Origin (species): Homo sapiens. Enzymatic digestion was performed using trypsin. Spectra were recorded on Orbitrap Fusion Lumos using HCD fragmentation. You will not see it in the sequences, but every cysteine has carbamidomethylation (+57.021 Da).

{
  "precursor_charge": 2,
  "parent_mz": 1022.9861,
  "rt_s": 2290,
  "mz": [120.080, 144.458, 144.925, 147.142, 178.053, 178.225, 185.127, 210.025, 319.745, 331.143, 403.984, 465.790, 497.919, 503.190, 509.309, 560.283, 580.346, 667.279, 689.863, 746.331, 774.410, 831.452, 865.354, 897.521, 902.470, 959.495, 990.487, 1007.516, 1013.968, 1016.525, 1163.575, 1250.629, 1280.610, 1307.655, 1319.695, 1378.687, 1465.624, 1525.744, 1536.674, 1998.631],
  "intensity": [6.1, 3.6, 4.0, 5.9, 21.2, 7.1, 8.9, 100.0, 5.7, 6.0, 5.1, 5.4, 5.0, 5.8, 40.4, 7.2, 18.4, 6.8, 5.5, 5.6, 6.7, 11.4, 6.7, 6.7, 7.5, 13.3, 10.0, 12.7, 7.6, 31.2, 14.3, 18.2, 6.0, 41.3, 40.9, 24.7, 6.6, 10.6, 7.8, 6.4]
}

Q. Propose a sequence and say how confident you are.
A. GNFGGSFAGSFGGAGGHAPGVAR(+10.01) - 99%

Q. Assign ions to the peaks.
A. immonium F (120.080), y1 (185.127), b6-NH3 (503.190), y5 (509.309), y6 (580.346), b7 (667.279), y8 (774.410), y9 (831.452), b10-NH3 (865.354), y10 (902.470), y11 (959.495), precursor-H2O^2+ (1013.968), y12 (1016.525), y13 (1163.575), y14 (1250.629), y15 (1307.655), y16 (1378.687), b17 (1465.624), y17 (1525.744), b18 (1536.674)